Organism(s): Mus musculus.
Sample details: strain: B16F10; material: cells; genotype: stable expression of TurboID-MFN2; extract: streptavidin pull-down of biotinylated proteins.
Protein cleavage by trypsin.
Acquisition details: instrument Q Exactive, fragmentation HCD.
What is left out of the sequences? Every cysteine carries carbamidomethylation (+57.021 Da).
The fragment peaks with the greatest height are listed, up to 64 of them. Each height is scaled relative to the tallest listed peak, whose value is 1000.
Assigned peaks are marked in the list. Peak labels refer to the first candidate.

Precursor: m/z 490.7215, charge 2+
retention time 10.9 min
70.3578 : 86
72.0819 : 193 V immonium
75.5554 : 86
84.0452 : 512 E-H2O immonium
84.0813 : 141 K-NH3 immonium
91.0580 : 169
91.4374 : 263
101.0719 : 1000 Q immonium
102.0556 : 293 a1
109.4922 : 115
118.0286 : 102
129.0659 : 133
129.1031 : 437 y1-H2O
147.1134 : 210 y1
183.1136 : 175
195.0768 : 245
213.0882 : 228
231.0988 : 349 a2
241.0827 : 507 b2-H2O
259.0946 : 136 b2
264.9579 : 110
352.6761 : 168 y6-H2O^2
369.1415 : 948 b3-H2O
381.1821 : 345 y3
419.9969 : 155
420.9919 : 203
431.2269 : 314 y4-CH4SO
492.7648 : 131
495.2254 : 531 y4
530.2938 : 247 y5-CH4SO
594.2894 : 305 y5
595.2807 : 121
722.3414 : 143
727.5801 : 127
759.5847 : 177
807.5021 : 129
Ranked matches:
1) EEQVNSM(+15.99)K: firm
Precursor error: +0.4 ppm
Bonds covered: 5 of 7
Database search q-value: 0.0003
Measured neutral mass: 979.428 Da